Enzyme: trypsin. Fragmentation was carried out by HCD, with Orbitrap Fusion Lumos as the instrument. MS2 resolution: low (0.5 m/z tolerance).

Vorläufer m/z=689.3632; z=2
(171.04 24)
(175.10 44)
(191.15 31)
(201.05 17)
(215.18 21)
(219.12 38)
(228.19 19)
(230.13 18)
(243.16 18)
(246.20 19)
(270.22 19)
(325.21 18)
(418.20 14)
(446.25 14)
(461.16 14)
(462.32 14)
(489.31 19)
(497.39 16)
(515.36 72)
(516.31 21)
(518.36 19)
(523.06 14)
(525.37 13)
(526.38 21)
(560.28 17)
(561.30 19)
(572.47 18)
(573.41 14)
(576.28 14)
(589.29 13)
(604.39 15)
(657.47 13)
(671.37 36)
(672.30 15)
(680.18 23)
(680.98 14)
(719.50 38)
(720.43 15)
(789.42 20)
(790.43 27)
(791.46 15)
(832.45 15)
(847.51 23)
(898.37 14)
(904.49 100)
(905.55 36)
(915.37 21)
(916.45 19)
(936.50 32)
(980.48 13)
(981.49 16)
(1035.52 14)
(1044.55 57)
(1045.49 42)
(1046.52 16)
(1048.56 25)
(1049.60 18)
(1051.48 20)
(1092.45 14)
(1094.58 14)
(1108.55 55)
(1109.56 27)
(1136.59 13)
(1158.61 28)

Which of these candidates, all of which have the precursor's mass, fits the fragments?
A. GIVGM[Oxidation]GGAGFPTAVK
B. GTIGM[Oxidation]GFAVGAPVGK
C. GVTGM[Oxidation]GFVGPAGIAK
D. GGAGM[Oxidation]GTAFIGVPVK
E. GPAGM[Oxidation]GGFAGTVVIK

Best fit: A

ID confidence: very high, 99%
Assigned peaks: y10 at 904.49; y5 at 515.36; y12 at 1108.55; y7 at 719.50; y10 M+1 at 905.55; y12 M+1 at 1109.56; y8 at 790.43; b2 at 171.04; y9 at 847.51; y5 M+1 at 516.31; y11++ at 526.38; y11 at 1051.48; y2-H2O at 228.19; y2 at 246.20; b3 at 270.22; a7 at 560.28; y8 M+1 at 791.46; y7 M+1 at 720.43; y13++ at 604.39; y4 at 418.20; a5 at 446.25